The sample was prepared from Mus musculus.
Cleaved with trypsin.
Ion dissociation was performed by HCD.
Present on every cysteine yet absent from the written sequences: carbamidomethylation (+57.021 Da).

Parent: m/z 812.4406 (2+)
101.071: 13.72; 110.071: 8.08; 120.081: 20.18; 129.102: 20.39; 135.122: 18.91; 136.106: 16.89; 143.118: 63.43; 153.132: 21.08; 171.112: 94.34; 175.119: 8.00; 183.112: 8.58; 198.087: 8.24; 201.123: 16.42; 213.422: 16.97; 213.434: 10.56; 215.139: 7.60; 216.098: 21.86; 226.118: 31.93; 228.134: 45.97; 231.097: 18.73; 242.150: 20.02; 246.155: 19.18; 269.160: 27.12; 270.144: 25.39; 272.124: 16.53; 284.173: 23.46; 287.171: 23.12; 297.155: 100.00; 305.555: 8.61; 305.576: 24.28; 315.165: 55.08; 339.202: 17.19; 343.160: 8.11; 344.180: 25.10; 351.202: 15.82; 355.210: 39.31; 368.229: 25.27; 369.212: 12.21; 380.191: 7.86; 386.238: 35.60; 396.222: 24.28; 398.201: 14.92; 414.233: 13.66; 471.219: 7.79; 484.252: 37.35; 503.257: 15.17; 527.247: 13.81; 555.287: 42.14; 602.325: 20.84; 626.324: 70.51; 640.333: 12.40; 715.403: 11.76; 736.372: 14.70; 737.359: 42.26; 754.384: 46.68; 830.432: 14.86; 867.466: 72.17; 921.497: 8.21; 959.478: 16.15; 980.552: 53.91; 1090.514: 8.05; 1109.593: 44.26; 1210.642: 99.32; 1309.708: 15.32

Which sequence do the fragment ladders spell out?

Precursor neutral mass is 1622.867 Da (m/z 812.4406, charge state 2+).

The y ladder begins at 19.018 (water plus a proton) and is read from the C-terminus:
y1 153.132: +134.114 = K(+6.02)
y2 284.173: +131.041 = M
y3 355.210: +71.037 = A
y4 484.252: +129.042 = E
y5 555.287: +71.035 = A
y6 626.324: +71.037 = A
y7 754.384: +128.060 = Q
y8 867.466: +113.082 = L/I
y9 980.552: +113.086 = L/I
y10 1109.593: +129.041 = E
y11 1210.642: +101.049 = T
y12 1309.708: +99.066 = V
Last y ion to MH+: 314.17 = a gap (could be K + W, in either order)

Stepping through the b ions from the N-terminus, beginning from a proton (1.007):
b2 171.112: +170.105 = a gap (could be A + V, or G + L/I, in either order)
b3 228.134: +57.022 = G
b4 315.165: +87.031 = S
b5 414.233: +99.068 = V

That gives <170.105>GSVTELLQAAEAMK(+6.02); these steps do not settle the rest. Leu and Ile weigh the same, so both are written L.

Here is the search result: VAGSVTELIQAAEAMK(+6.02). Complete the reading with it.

170.105 Da is VA, whose residues add up to 170.106.
Peptide mass: 1622.864 Da (calculated).

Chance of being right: 99%
What each peak is: 101.071 [Q immonium]; 135.122 [y(1)-H2O]; 136.106 [y(1)-NH3]; 143.118 [a(2)]; 153.132 [y(1)]; 171.112 [b(2)]; 183.112 [internal VT-H2O]; 198.087 [internal AGS-H2O]; 201.123 [internal VT]; 216.098 [internal AGS]; 228.134 [b(3)]; 231.097 [internal TE]; 242.150 [internal IQ]; 272.124 [internal AAE]; 284.173 [y(2)]; 287.171 [a(4)]; 297.155 [b(4)-H2O]; 315.165 [b(4)]; 343.160 [internal AAEA]; 344.180 [internal TEL]; 355.210 [y(3)]; 386.238 [a(5)]; 396.222 [b(5)-H2O]; 414.233 [b(5)]; 484.252 [y(4)]; 555.287 [y(5)]; 626.324 [y(6)]; 736.372 [y(7)-H2O]; 737.359 [y(7)-NH3]; 754.384 [y(7)]; 867.466 [y(8)]; 980.552 [y(9)]; 1109.593 [y(10)]; 1210.642 [y(11)]; 1309.708 [y(12)]